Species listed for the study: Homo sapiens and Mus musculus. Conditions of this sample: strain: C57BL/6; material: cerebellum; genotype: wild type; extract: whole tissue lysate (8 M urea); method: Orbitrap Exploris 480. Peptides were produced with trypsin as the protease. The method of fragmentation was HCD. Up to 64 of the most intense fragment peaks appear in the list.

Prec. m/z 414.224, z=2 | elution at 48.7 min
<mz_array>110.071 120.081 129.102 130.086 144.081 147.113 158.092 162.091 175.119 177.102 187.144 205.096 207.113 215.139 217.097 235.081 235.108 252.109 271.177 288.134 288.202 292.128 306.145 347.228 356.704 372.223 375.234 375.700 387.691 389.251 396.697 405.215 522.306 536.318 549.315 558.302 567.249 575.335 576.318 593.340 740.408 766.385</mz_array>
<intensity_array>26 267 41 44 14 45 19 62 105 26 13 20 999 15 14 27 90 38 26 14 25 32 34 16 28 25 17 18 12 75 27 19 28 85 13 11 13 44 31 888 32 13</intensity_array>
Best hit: SFGFTLR (secure, 99%)
Modifications: none
Share of listed intensity explained: 84%
Backbone bonds with an ion: 6 of 6
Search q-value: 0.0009
Neutral mass: 826.433 Da
Ions assigned:
| m/z | ion |
|---|---|
| 120.081 | immonium F |
| 158.092 | y1-NH3 |
| 175.119 | y1 |
| 177.102 | internal FG-CO |
| 187.144 | internal TL-CO |
| 205.096 | internal FG |
| 207.113 | a2 |
| 215.139 | internal TL |
| 217.097 | b2-H2O |
| 235.108 | b2 |
| 271.177 | y2-NH3 |
| 288.134 | internal GFT-H2O |
| 288.202 | y2 |
| 292.128 | b3 |
| 306.145 | internal GFT |
| 372.223 | y3-NH3 |
| 389.251 | y3 |
| 405.215 | precursor-H2O²⁺ |
| 536.318 | y4 |
| 576.318 | y5-NH3 |
| 593.340 | y5 |
| 740.408 | y6 |